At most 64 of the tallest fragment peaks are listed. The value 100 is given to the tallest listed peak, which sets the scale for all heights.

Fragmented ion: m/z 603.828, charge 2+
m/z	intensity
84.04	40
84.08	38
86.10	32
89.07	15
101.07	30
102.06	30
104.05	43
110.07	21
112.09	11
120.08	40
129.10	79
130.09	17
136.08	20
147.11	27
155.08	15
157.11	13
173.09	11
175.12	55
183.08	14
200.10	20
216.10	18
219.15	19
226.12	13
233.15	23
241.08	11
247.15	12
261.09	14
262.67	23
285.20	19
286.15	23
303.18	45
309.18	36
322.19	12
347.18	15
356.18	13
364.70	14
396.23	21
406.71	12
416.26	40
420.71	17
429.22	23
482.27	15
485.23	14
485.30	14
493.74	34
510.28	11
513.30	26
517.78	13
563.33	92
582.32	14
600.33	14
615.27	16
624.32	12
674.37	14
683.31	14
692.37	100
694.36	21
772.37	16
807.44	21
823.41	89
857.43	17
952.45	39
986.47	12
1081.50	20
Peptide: ATAGVLKDEFR, 99%
Mods: none
Explained intensity: 25%
Taxon: Mus musculus
Precursor neutral mass: 1205.641 Da
Fragment annotation: y1 175.12, y2 322.19, y5 694.36, y6 807.44, y8++ 482.27, y9++ 517.78, b2 173.09, b6 513.30, y1-H2O 157.11, b2-H2O 155.08, b3-H2O 226.12, imm(E-H2O) 84.04, imm(K-NH3) 84.08, imm(L/I) 86.10, imm(E) 102.06, imm(R-NH3) 112.09, imm(F) 120.08
Probable co-eluting peptide: RKPMSQEEMEFIQR, charge 3, m/z 603.63; its peaks: b2 285.20, y2 303.18, y3 416.26, y4 563.33, b5 600.33, y5 692.37, y6 823.41, b7 857.43, y7 952.45, b8 986.47, y8 1081.50

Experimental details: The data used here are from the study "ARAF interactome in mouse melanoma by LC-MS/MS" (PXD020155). Sample from Mus musculus. Sample details: strain: NRAS-mutated mouse melanoma cells; material: cultured melanoma cells; medium: HAM F-12 with 10% fetal bovine serum; extract: anti-ARAF immunoprecipitation, on-bead tryptic digest. Protease: trypsin. The peptide ions were fragmented by HCD; the mass spectrometer was Q Exactive HF-X.